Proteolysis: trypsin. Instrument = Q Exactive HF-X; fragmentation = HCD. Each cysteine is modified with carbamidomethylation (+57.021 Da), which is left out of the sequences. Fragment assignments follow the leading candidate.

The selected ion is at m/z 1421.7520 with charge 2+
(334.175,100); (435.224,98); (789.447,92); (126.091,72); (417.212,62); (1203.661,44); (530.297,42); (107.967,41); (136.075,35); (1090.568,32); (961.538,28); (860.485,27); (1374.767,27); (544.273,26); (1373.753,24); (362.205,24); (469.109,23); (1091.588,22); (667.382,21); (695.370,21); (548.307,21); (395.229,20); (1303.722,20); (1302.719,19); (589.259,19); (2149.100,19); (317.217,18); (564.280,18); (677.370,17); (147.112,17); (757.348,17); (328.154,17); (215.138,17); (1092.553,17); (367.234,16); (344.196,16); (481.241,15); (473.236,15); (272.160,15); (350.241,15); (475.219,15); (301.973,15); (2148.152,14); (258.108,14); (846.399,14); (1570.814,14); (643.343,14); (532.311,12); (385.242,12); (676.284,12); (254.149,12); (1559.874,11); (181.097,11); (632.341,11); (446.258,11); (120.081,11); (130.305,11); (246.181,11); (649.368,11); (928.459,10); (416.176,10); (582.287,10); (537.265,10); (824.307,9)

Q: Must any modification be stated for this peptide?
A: Yes, the peptide bears acetylation on K2.

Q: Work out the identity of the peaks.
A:
147.112	y1+ +K
246.181	y2+ +V
317.217	y3+ +A
446.258	y4+ +E
789.447	y7+ +PFV
860.485	y8+ +A
961.538	y9+ +T
1090.568	y10+ +E
1203.661	y11+ +I
1302.719	y12+ +V
1373.753	y13+ +A
1559.874	y15+ +SV
2148.152	y20+
334.175	b2+ +YK[Acetyl]
435.224	b3+ +T
548.307	b4+ +L
695.370	b5+ +F
643.343	y12-NH3++
417.212	b3-H2O+
530.297	b4-H2O+
677.370	b5-H2O+
667.382	a5+
215.138	TL internal
254.149	K[Acetyl]T-H2O internal
272.160	K[Acetyl]T internal
344.196	PFV internal
362.205	TLF internal
367.234	K[Acetyl]TL-H2O internal
385.242	K[Acetyl]TL internal
473.236	PFVE internal
475.219	FPTE internal
532.311	K[Acetyl]TLF internal
544.273	PFVEA internal
589.259	PTEFN internal
120.081	imm F
126.091	imm K(ac)-NH3
136.075	imm Y
1303.722	y12+ isotope
1374.767	y13+ isotope

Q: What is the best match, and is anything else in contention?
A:
- YK[Acetyl]TLFPTEFNSVAVIETAPFVEAVK - firm, 99%

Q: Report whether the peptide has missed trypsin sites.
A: No site was missed.

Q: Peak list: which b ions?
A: b2, b3, b4 and b5.